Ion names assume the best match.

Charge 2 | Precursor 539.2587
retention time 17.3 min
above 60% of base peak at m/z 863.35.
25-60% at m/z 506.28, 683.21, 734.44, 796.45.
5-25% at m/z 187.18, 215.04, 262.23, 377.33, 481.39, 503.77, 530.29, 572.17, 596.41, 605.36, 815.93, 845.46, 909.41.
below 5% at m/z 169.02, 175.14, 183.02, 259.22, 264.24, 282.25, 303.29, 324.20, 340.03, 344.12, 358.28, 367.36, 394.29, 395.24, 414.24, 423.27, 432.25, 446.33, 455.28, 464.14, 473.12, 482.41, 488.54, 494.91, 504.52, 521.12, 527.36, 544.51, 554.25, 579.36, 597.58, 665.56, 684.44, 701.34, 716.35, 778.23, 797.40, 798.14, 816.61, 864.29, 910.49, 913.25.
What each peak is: 262.23 y2 +SR, 377.33 y3 +D, 506.28 y4 +E, 605.36 y5 +V, 734.44 y6 +E, 863.35 y7 +E, 432.25 y7^2, 215.04 b2 +TL, 344.12 b3 +E, 473.12 b4 +E, 572.17 b5 +V, 701.34 b6 +E, 716.35 y6-H2O, 845.46 y7-H2O, 554.25 b5-H2O, 683.21 b6-H2O, 187.18 a2, 530.29 p-H2O^2, 864.29 y7+i
Sequences that fit:
- TLEEVEDSR, very strong
Modifications: none; Theoretical neutral mass: 1076.4986 Da; Error: +4.0 ppm; Backbone bonds with an ion: 6 of 8; Order not fixed by the main ion series: T1-L2, S8-R9

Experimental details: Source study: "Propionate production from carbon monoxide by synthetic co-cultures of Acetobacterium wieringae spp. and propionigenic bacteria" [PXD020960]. Species listed for the study: Acetobacterium wieringae and Anaerotignum neopropionicum DSM 3847. The sample: strain: Acetobacterium wieringae strain JM + Anaerotignum neopropionicum DSM 3847; material: cell pellet; treatment: carbon monoxide with 20 mM acetate; medium: basal medium with 1 mM formate, 0.1 g/L yeast extract, 20 mM acetate, CO/N2/CO2 (50:30:20) headspace; time: day 15; extract: SDS lysate, in-gel trypsin digest; fraction: gel slice 3. The protein sample was treated with trypsin for digestion. MS/MS on LTQ Orbitrap, fragmentation by CID. The fragment scans are low resolution (about ±0.5 m/z).